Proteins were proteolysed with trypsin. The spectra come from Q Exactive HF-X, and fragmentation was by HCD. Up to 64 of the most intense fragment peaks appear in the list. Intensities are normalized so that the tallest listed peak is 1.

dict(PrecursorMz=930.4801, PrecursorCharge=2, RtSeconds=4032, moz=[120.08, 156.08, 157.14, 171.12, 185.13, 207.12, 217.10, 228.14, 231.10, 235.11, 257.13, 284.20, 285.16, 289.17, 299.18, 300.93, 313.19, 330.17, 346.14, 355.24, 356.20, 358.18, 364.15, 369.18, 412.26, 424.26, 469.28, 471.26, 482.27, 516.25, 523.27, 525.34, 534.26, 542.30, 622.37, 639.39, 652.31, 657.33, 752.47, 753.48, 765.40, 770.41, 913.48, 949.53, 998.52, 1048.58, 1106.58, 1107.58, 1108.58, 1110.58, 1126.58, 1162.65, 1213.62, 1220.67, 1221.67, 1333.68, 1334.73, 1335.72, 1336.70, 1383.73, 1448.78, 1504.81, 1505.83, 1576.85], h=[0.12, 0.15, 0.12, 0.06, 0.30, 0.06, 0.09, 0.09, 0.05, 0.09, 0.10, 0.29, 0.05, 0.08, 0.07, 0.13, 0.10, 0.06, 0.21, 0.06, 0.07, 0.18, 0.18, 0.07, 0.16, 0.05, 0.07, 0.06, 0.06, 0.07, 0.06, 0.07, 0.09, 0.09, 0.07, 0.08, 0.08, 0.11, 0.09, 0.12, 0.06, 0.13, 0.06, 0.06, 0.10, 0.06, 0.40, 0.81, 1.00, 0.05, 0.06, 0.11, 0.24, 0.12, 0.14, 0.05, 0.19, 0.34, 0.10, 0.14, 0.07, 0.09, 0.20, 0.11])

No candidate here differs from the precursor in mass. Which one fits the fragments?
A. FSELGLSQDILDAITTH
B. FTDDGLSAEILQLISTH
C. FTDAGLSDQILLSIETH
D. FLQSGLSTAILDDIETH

Choose A, FSELGLSQDILDAITTH.

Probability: 99%
What each peak is:
120.08,imm. F
156.08,y1
207.12,a2
217.10,b2-18
235.11,b2
257.13,y2
284.20,internal LGL
330.17,internal SEL
346.14,b3-18
358.18,y3
364.15,b3
471.26,y4
516.25,b5-18
534.26,b5
542.30,y5
657.33,y6
770.41,y7
998.52,y9
1108.58,y10-18
1126.58,y10
1213.62,y11
1383.73,y13